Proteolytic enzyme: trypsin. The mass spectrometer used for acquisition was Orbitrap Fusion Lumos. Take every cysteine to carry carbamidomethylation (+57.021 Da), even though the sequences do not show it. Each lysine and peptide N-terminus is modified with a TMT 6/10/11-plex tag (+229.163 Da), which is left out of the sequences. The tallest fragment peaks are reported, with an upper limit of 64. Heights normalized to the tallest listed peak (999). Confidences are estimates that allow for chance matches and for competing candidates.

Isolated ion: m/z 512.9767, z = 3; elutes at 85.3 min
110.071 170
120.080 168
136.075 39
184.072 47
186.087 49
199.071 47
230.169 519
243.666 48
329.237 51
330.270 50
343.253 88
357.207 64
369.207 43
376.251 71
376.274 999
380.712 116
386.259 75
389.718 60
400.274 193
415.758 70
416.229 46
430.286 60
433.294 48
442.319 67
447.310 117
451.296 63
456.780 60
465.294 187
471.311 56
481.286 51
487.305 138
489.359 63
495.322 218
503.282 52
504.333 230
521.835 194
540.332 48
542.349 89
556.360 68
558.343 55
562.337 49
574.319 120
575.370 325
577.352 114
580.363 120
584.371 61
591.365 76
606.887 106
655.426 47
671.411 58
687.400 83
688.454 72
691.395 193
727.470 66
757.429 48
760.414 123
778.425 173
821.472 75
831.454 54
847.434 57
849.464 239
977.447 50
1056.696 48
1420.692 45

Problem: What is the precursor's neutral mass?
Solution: A neutral mass of 1535.908 Da follows from (m/z − 1.00728) × 3.

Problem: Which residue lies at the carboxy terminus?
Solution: Lysine [K].

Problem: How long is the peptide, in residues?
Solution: Residues: 10.

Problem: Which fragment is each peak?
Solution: y1 +K (376.27) | y2 +Q (504.33) | y3 +A (575.37) | y4 +L (688.45) | b1 +V (329.24) | b2 +T (430.29) | b3 +F (577.35) | b4 +N (691.40) | b5 +S (778.43) | b6 +A (849.46) | y2-NH3 (487.31) | y3-NH3 (558.34) | b5-H2O (760.41) | b6-H2O (831.45) | a6 (821.47) | F immonium (120.08) | intact tag (230.17)

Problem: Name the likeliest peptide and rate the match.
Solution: VTFNSALAQK 99%

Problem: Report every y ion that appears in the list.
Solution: y1, y2, y3 and y4.